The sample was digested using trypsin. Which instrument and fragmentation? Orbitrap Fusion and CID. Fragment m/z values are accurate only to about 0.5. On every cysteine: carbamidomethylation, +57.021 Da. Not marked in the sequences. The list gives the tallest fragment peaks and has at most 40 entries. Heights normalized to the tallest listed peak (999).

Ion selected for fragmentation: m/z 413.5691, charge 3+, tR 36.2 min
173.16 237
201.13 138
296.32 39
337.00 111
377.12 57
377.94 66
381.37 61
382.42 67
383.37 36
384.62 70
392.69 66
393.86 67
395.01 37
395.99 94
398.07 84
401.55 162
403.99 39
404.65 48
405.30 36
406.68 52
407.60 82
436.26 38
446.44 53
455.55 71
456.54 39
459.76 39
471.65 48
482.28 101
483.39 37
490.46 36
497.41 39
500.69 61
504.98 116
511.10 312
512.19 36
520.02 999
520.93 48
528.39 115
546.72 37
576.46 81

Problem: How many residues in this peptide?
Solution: Length: 11 residues.

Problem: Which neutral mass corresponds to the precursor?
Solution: 1237.685 Da; that is (m/z − 1.00728) times 3.

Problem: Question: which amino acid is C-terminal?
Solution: K, that is, lysine.

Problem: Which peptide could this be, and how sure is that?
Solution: SLEEQGLVHVK
Est. probability: 98%

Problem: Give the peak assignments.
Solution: 482.28 is y4, 520.02 is y9^2, 576.46 is y10^2, 201.13 is b2, 173.16 is a2, 407.60 is parent-18^3, 483.39 is y4+i

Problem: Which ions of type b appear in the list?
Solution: b2.

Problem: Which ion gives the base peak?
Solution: m/z: 520.02 | Ion: y9^2 | Description: the last 9 residues (EEQGLVHVK), charge 2+

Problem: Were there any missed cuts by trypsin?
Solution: It has none.

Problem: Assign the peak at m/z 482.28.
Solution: You are looking at y4 at m/z 482.28, which corresponds to the last 4 residues (VHVK), charge 1+.